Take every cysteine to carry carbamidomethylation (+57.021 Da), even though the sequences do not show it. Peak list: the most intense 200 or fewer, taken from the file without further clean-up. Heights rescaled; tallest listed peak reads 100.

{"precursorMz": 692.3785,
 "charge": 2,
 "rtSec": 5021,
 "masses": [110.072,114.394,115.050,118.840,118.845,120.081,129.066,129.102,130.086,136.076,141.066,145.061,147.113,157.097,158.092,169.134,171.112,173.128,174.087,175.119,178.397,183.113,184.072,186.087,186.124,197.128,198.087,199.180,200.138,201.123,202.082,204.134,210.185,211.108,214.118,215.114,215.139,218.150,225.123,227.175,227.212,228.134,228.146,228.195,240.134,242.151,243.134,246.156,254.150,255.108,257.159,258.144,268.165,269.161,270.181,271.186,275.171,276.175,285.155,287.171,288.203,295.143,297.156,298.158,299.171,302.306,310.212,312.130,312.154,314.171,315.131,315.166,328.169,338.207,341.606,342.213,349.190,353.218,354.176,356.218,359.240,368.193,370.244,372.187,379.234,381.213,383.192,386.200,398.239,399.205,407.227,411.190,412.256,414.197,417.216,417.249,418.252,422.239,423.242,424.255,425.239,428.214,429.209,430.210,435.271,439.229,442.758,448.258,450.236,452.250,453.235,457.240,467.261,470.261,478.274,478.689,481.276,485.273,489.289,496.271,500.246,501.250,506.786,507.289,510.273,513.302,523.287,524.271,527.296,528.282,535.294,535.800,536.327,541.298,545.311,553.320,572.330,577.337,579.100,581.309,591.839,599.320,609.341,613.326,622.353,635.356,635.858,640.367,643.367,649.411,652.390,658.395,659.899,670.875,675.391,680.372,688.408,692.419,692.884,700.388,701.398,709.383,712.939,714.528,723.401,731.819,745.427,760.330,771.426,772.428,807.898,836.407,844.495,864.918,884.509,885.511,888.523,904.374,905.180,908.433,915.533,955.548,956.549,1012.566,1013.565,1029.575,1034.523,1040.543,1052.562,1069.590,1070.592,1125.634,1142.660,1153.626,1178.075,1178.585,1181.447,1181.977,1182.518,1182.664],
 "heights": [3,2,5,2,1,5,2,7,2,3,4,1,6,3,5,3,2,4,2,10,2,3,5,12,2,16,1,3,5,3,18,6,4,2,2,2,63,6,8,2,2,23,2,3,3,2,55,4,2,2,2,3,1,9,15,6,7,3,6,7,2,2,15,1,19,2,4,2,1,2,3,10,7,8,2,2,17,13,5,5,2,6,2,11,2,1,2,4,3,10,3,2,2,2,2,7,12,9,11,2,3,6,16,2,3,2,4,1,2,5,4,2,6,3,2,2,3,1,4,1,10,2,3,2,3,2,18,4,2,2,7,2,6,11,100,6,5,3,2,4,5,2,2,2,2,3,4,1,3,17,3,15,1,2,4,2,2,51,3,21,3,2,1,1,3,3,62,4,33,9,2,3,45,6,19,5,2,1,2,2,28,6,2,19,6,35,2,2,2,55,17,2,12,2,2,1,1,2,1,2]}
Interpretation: [Carbamyl]-ASIGGAIAGAHFIR
Posterior probability: 0.75
Next best: none found
Explained peaks:
ion	m/z
Imm-H	110.07
b1	115.05
Imm-F	120.08
y1-NH3	158.09
a2	174.09
y1	175.12
b2-H2O	184.07
internal GGA	186.09
b2	202.08
internal IGG	228.13
internal SIG-H2O	240.13
internal GAI	242.15
internal SIG	258.14
a3	287.17
y2	288.20
b3-H2O	297.16
b3-H2O isotope	298.16
internal IGGA	299.17
b3	315.17
b4-H2O	354.18
b4	372.19
b5	429.21
b5 isotope	430.21
y3	435.27
y8++	442.76
y9++	478.27
b6	500.25
b6 isotope	501.25
y10++	506.79
y10++ isotope	507.29
y11++	535.29
y11++ isotope	535.80
y4	572.33
y12++	591.84
b7	613.33
y13++	635.36
y13++ isotope	635.86
y5	643.37
y6	700.39
y6 isotope	701.40
y7	771.43
y7 isotope	772.43
y8	884.51
y8 isotope	885.51
y9	955.55
y9 isotope	956.55
y10	1012.57
y10 isotope	1013.57
y11-NH3	1052.56
y11	1069.59
y11 isotope	1070.59
y12	1182.66

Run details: Origin (species): Phaffia rhodozyma. The sample: strain: CBS 6938; material: cells; time: 12 h culture; extract: K-ε-GG ubiquitin remnant peptide enrichment. Digest: trypsin. Fragmentation by HCD; spectra measured on Q Exactive HF-X.